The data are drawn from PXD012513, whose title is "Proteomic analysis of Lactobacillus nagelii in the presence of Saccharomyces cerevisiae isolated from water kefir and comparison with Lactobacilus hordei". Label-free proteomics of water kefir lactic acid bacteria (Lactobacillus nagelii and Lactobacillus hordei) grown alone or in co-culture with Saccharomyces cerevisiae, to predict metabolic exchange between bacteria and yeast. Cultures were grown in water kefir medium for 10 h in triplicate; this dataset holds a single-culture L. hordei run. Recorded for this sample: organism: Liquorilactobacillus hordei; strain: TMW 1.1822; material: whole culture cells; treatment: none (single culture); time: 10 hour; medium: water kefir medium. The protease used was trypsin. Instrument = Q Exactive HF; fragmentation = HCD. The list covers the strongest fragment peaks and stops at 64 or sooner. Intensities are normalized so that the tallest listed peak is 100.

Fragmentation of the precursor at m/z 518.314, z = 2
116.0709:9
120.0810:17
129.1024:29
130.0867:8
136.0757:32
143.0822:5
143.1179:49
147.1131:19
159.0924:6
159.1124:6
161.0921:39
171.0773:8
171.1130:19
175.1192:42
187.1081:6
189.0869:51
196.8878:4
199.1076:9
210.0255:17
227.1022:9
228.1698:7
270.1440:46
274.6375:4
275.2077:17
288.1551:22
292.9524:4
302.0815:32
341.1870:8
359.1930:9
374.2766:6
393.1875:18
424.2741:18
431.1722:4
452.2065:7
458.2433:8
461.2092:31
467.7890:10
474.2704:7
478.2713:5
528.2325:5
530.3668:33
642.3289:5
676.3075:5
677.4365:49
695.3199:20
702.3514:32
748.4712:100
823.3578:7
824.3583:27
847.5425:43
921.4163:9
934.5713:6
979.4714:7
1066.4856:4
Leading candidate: TSVAFGVVKK
Assignment confidence: near certain
Formula: C48H82N12O13
Intensity explained: 62%
Bond coverage: 8 of 9
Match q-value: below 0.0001
Observed mass: 1034.613 Da
Stretches of unproven order: G6-V7
Peak annotations:
- y1, 147.1131
- y2, 275.2077
- y3, 374.2766
- y5, 530.3668
- y6, 677.4365
- y7, 748.4712
- y8, 847.5425
- y8++, 424.2741
- y9, 934.5713
- y9++, 467.7890
- b2, 189.0869
- b3, 288.1551
- b4, 359.1930
- y1-H2O, 129.1024
- y1-NH3, 130.0867
- b2-H2O, 171.0773
- b3-H2O, 270.1440
- a2, 161.0921
- internal VA-CO, 143.1179
- internal SV-CO, 159.1124
- internal VA, 171.1130
- internal SV, 187.1081
- internal VK, 228.1698
- imm F, 120.0810